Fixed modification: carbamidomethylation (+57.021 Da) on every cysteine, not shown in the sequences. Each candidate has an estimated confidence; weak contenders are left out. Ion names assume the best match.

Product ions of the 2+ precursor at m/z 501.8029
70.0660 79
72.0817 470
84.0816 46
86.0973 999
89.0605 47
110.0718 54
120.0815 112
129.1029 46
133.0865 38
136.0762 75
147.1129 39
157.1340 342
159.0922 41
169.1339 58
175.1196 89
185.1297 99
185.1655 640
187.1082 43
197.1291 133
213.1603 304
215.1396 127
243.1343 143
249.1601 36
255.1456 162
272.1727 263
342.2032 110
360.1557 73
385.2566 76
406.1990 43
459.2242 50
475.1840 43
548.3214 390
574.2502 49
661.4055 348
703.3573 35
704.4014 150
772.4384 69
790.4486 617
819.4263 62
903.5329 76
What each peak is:
* 175.12 = y1
* 272.17 = y2
* 385.26 = y3
* 548.32 = y4
* 661.41 = y5
* 790.45 = y6
* 903.53 = y7
* 213.16 = b2
* 342.20 = b3
* 255.15 = y2-NH3
* 772.44 = y6-H2O
* 185.17 = a2
* 215.14 = internal-LE-CO
* 243.13 = internal-LE
* 406.20 = internal-EIY
* 70.07 = imm(P)
* 72.08 = imm(V)
* 86.10 = imm(L/I)
* 136.08 = imm(Y)
Plausible peptides:
1. VLEIYIPR - almost certain
Chemical formula: C48H79N11O12; Bonds covered: 7 of 7; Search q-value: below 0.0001; Observed mass: 1001.591 Da

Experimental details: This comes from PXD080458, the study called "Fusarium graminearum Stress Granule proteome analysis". The sample material stems from Fusarium graminearum. Recorded for this sample: extract: stress granule-enriched fraction. Proteolysis: trypsin. Spectra were acquired on Q Exactive.